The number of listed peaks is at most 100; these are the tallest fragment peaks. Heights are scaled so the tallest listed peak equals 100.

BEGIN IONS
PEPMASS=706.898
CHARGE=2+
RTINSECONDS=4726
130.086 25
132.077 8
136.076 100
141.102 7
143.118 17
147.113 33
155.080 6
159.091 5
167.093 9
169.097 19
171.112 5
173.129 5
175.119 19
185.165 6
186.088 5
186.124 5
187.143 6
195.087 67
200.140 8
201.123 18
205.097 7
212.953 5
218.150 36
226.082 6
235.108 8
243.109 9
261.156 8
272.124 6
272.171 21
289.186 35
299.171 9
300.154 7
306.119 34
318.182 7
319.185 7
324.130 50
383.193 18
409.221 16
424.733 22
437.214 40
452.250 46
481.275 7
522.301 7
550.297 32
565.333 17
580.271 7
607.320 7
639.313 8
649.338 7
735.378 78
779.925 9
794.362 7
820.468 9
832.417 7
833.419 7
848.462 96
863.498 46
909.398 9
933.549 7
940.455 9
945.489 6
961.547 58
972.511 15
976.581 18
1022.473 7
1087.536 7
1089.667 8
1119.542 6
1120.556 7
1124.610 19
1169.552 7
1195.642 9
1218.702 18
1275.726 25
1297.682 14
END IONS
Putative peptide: HGEILGQLLYAAK - 99%
Modified residues: none; Chemical formula: C65H105N17O18; Intensity explained: 77%; From protein: 14 kDa zinc-binding protein (KK1_037865, A0A151RE68); Location: 75-87; Species: Cajanus cajan; Observed mass: 1411.781 Da
Labelled peaks:
mz,ion
130.086,y1-NH3
136.076,immonium Y
143.118,internal-LG-CO
147.113,y1
167.093,a2
171.112,internal-LG
186.088,internal-GQ
195.087,b2
200.140,y2-H2O
201.123,y2-NH3
218.150,y2
235.108,internal-YA
289.186,y3
299.171,internal-LGQ
300.154,internal-GEI
306.119,b3-H2O
324.130,b3
409.221,a4
424.733,b8++
437.214,b4
452.250,y4
481.275,b9++
522.301,a5
550.297,b5
565.333,y5
607.320,b6
735.378,b7
820.468,a8
848.462,b8
863.498,y8
933.549,a9
961.547,b9
976.581,y9
1089.667,y10
1124.610,b10
1195.642,b11
1218.702,y11
1275.726,y12

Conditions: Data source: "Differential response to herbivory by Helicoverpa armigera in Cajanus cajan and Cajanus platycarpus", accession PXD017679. Source species: Cajanus cajan. Experimental condition: material: leaf. Digestion: trypsin. Analysis was carried out on Q Exactive HF.